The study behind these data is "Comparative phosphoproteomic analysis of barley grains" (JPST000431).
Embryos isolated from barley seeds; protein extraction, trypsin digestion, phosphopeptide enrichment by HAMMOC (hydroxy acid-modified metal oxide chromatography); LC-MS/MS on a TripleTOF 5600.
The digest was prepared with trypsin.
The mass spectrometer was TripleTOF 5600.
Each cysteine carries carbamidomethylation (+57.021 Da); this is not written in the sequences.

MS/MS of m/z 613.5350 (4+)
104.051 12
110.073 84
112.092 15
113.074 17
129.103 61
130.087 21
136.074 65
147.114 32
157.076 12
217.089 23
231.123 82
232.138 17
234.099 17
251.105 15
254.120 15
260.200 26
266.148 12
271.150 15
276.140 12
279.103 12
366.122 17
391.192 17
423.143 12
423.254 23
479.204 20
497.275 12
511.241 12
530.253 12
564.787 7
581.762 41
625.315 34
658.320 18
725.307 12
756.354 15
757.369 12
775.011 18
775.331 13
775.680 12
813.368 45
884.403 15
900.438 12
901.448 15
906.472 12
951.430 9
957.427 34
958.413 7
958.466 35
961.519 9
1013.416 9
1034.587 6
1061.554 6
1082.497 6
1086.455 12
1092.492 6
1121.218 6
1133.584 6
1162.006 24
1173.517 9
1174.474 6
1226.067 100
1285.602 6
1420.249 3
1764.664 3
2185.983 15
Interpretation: KHGGRPESGKDESEGSGMSDYLK, 0.99
Modifications: none
Mass error: -0.9 ppm
Intensity explained: 50%
Backbone bonds with an ion: 11 of 22
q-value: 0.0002
Neutral mass: 2450.111 Da
Order not shown by the fragments: G3-R5, P6-E12, S13-E14, G15-S16, S19-D20
Peak labels:
104.051	imm M
110.073	imm H
129.103	y1-H2O+
130.087	y1-NH3+
136.074	imm Y
147.114	y1+
260.200	y2+
271.150	internal GGR
423.254	y3+
625.315	y5+
756.354	y6+
775.011	y22+++
813.368	y7+
957.427	y9+
958.413	y18++
1162.006	y22++
1173.517	y11+
1226.067	p++
2185.983	y21+